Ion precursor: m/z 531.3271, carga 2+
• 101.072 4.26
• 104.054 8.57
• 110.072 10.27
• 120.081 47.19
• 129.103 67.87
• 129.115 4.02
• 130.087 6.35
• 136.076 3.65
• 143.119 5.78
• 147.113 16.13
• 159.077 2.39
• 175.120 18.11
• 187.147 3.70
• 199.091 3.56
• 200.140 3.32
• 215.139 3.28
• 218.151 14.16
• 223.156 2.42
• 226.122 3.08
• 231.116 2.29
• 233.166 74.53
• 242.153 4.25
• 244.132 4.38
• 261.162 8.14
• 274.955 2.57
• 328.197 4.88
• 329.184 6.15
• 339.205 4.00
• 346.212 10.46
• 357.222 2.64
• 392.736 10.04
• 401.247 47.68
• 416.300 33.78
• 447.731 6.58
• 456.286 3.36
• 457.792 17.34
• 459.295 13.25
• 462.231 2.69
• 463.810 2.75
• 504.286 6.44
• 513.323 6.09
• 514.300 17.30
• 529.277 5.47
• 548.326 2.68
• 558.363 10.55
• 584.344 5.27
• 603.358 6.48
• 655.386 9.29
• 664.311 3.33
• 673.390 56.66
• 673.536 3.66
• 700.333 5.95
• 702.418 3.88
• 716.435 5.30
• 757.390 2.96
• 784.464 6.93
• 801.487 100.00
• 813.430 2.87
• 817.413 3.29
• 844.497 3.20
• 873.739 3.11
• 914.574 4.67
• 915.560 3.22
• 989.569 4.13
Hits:
  FIKDVLQAK: 0.99
Modified residues: none
Precursor error: +10.9 ppm
Matched intensity: 74%
Cleavages seen: 8 of 8
Protein match: Branched-chain amino acid ABC transporter substrate-binding protein (C3Y92_19645, A0A4P6HPU2)
Location: 154-162
Measured neutral mass: 1060.640 Da
Order taken from the database: none
Labelled peaks: 101.072 = immonium Q, 120.081 = immonium F, 129.103 = y1-H2O, 130.087 = y1-NH3, 147.113 = y1, 200.140 = y2-H2O, 218.151 = y2, 233.166 = a2, 242.153 = internal-LQ, 244.132 = b4-NH3(2+), 261.162 = b2, 328.197 = y6-H2O(2+), 329.184 = y3-NH3, 346.212 = y3, 392.736 = y7-NH3(2+), 401.247 = y7(2+), 456.286 = internal-IKDV, 457.792 = y8(2+), 459.295 = y4, 504.286 = b4, 558.363 = y5, 603.358 = b5, 655.386 = y6-H2O, 673.390 = y6, 716.435 = b6, 784.464 = y7-NH3, 801.487 = y7, 844.497 = b7, 914.574 = y8

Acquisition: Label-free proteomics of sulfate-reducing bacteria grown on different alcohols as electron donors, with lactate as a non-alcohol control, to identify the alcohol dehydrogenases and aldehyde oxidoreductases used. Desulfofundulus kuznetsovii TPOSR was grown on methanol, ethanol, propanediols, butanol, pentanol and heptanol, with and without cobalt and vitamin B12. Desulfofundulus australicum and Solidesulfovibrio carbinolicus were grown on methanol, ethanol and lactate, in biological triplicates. Sample conditions: material: cells; genotype: wild type; treatment: electron donor: methanol; dose: 20 mM; medium: sulfate basal medium with cobalt and vitamin B12; time: mid-exponential phase. Enzyme: trypsin. The instrument was Orbitrap Exploris 480, and the fragmentation method was HCD.